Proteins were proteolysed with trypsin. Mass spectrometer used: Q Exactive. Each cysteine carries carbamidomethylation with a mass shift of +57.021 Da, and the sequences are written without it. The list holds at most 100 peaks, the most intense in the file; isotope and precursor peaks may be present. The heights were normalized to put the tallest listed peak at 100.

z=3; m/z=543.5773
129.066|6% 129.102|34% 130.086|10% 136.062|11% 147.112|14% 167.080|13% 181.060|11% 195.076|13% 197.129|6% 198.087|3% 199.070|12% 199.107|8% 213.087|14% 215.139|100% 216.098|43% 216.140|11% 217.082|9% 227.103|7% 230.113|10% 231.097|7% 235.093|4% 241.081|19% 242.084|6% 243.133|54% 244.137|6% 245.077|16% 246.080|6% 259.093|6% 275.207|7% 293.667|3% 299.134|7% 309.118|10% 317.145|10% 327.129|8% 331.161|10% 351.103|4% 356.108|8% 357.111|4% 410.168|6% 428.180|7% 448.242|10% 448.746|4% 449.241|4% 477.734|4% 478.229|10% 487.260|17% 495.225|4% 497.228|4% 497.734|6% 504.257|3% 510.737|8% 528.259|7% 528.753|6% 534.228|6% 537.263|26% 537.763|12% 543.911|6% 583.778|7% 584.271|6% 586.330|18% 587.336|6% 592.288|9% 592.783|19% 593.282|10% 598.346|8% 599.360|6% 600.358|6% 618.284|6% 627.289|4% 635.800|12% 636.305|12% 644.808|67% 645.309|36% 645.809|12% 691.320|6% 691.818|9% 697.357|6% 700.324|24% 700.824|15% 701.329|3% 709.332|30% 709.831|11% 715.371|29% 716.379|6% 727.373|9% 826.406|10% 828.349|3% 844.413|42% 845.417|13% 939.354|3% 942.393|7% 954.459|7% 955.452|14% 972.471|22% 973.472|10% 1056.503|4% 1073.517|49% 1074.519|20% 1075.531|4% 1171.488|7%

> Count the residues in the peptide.
13 residues long.

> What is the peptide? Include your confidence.
IESQTQEEVRDS[+79.9663]K
Probability correct: 99%

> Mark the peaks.
ion	m/z
y1-H2O	129.102
y1-NH3	130.086
y1	147.112
int SQ-H2O	198.087
int ES-H2O	199.070
a2	215.139
int SQ	216.098
a2 iso1	216.140
int ES	217.082
int QT	230.113
int EE-CO	231.097
int EE-H2O	241.081
int EE-H2O iso1	242.084
b2	243.133
b2 iso1	244.137
int EE	259.093
y5-H3PO4++	293.667
int SQT-H2O	299.134
int SQT	317.145
y3-H3PO4	331.161
y4-H3PO4	487.260
y9-H3PO4++	537.263
y9-H3PO4++ iso1	537.763
y5-H3PO4	586.330
y5-H3PO4 iso1	587.336
b10-NH3++	592.288
y11-H3PO4++	644.808
y11-H3PO4++ iso1	645.309
y11-H3PO4++ iso2	645.809
y12-H3PO4++	709.332
y12-H3PO4++ iso1	709.831
y6-H3PO4	715.371
y6-H3PO4 iso1	716.379
y7-H3PO4	844.413
y7-H3PO4 iso1	845.417
y7	942.393
y8-H3PO4	972.471
y8-H3PO4 iso1	973.472
y9-H3PO4	1073.517
y9-H3PO4 iso1	1074.519
y9-H3PO4 iso2	1075.531
y9	1171.488

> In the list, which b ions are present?
b2.

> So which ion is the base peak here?
m/z 215.139 is identified as a2, representing the first 2 residues (IE), charge 1+, minus CO.

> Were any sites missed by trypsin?
It contains 1, located after R10.

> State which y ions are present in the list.
y1, y7 and y9.